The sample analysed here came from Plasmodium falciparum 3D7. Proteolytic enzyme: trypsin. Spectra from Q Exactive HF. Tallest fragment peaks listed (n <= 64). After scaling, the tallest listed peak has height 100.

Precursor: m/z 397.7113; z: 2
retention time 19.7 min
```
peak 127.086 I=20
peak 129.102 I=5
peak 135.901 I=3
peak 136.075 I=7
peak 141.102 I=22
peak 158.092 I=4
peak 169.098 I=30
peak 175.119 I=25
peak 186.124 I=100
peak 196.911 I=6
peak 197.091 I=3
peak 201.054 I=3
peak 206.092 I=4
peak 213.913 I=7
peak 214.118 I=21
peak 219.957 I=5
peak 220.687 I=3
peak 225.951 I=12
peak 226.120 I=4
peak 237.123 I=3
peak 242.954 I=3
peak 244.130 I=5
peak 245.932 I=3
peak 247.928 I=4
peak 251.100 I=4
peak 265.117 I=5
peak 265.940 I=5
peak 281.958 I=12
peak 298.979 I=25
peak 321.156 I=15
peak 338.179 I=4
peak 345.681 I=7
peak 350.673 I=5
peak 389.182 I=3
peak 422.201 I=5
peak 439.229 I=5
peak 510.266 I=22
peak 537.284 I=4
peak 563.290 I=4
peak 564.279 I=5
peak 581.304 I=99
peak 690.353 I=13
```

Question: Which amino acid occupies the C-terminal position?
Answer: Arginine (R)

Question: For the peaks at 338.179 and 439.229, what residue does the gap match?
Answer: The distance between the peaks is 101.050, which fits the residue mass of threonine (T), 101.048.

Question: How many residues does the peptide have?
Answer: It has 7 residues.

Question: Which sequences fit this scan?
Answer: NVAATYR
Probability correct: 98%
Next best: -

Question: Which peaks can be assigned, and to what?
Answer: y(1) (175.119) | y(2) (338.179) | y(3) (439.229) | y(4) (510.266) | y(5) (581.304) | b(2) (214.118) | y(1)-NH3 (158.092) | y(2)-NH3 (321.156) | y(3)-NH3 (422.201) | y(5)-H2O (563.290) | y(5)-NH3 (564.279) | b(2)-NH3 (197.091) | a(2) (186.124) | int(AAT-H2O) (226.120) | int(TY-CO) (237.123) | int(AAT) (244.130) | int(TY) (265.117) | immonium Y (136.075)

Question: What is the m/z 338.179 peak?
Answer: At m/z 338.179: y(2), corresponding to the last 2 residues (YR), charge 1+.